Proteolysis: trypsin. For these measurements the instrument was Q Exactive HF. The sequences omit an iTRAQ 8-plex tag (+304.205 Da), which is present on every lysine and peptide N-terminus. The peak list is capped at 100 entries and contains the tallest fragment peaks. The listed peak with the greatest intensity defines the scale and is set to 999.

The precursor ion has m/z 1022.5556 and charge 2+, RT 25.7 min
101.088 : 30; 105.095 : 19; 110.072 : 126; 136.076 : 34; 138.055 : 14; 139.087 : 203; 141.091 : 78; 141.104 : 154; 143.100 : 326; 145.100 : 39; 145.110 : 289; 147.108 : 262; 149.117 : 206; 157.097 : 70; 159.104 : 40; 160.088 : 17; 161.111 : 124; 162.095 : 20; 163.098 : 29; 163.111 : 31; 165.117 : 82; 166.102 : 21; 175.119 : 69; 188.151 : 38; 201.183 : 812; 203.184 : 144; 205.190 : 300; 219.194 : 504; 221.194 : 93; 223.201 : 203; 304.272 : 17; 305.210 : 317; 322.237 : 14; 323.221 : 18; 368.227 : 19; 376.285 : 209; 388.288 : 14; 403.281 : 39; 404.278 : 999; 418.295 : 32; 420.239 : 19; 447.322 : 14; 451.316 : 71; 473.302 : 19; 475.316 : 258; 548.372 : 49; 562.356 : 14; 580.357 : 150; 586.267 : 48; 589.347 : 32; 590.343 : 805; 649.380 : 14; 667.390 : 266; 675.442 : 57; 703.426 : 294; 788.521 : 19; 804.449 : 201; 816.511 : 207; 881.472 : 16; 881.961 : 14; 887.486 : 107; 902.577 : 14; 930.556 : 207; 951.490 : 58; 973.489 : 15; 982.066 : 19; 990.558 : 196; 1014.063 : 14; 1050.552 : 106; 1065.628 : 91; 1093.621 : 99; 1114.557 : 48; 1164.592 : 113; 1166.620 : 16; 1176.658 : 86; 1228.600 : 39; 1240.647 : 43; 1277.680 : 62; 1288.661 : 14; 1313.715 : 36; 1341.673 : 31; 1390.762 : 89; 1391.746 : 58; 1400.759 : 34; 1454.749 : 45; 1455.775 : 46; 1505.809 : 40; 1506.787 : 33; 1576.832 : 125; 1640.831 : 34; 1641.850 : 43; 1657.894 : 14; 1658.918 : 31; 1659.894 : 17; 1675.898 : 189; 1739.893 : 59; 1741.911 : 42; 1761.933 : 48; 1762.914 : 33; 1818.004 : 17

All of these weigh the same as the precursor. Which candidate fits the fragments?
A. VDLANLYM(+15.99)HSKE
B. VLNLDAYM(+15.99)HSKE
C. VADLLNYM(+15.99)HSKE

The answer is C, VADLLNYM(+15.99)HSKE. Matched b and y ions stand at 12 for A, 10 for B and 17 for C.

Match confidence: secure, 99%
Matched peaks: 110.072 imm(H); 136.076 imm(Y); 305.210 tag ion; 376.285 a1; 404.278 b1; 447.322 a2; 475.316 b2; 562.356 a3; 580.357 y2; 590.343 b3; 649.380 y3-H2O; 667.390 y3; 703.426 b4; 788.521 a5; 804.449 y4; 816.511 b5; 887.486 y5-CH4SO; 930.556 b6; 951.490 y5; 1050.552 y6-CH4SO; 1065.628 a7; 1093.621 b7; 1114.557 y6; 1164.592 y7-CH4SO; 1176.658 b8-CH4SO; 1228.600 y7; 1240.647 b8; 1277.680 y8-CH4SO; 1313.715 b9-CH4SO; 1341.673 y8; 1390.762 y9-CH4SO; 1454.749 y9; 1640.831 y11